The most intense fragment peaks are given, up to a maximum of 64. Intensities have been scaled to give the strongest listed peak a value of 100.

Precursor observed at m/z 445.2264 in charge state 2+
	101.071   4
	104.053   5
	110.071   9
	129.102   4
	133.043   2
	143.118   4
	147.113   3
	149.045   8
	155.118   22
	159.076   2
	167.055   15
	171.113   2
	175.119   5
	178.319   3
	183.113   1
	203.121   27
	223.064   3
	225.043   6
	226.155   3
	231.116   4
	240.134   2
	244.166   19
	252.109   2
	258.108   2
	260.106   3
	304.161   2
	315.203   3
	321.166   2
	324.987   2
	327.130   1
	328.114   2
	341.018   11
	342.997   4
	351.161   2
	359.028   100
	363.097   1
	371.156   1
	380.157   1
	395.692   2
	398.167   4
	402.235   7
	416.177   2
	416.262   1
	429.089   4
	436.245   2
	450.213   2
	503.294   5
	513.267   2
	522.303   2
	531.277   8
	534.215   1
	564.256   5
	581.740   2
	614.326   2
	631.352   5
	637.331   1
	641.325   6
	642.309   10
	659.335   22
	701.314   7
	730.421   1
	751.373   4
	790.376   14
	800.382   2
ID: VMQESAPK (confident, 99%)
PTMs: none; Monoisotopic mass: 888.4375 Da; Error: +0.8 ppm; Bond coverage: 7 of 7; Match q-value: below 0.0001; Observed mass: 888.438 Da; Residues whose order the peaks leave open: none
Fragment annotation: 101.071: Q immonium, 104.053: M immonium, 129.102: y1-H2O, 147.113: y1, 203.121: a2, 226.155: y2-H2O, 231.116: b2, 244.166: y2, 315.203: y3, 321.166: y6-H2O++, 395.692: y7++, 402.235: y4, 416.177: internal QESA, 513.267: y5-H2O, 531.277: y5, 641.325: y6-H2O, 642.309: y6-NH3, 659.335: y6, 790.376: y7
Probably co-isolated: VASDC(cam)VHNSGMR [z=3] - 171.113: b2, 175.119: y1, 450.213: y4, 564.256: y5, 701.314: y6, 800.382: y7

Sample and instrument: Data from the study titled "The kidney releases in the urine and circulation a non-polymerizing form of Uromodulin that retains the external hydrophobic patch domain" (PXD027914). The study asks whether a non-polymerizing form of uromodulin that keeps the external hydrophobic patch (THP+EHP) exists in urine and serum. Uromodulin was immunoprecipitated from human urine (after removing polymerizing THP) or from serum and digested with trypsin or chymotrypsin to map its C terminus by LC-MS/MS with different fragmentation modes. Sample details: organism: Homo sapiens; method: Orbitrap Fusion Lumos, trypsin digest, EThcD. enzyme=trypsin. Precursors were fragmented using HCD.